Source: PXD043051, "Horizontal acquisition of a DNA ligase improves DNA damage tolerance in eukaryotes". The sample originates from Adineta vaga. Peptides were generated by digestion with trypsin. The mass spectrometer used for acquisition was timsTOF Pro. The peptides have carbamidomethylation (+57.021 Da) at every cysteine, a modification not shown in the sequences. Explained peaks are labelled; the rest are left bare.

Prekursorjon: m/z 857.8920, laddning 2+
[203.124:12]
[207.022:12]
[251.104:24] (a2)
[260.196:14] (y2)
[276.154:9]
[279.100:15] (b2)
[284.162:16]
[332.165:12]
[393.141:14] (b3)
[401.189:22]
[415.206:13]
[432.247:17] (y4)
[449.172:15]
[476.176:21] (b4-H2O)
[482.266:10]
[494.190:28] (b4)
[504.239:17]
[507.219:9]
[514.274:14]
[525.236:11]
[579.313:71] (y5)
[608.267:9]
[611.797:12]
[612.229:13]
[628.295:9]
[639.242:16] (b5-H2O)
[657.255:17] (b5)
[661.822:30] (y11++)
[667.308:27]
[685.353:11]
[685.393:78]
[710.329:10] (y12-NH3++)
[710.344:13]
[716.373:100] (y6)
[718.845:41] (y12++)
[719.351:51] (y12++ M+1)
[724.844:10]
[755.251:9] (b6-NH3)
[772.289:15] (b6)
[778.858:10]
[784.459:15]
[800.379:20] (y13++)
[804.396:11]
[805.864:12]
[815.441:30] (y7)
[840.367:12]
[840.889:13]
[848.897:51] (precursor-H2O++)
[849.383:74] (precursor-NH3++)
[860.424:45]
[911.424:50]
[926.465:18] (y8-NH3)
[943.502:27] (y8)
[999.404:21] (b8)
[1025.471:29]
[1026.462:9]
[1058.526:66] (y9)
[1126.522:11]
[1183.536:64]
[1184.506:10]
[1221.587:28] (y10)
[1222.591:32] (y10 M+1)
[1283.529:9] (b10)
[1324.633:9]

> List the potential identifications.
1. DYNTYDQVHFGDLK | 0.99

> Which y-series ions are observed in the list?
y2, y4, y5, y6, y7, y8, y9, y10, y11, y12 and y13.

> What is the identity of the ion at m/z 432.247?
The peak at m/z 432.247 belongs to y4, i.e. the last 4 residues (GDLK), charge 1+.

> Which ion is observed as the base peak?
The peak at m/z 716.373 comes from y6, that is, the last 6 residues (HFGDLK), charge 1+.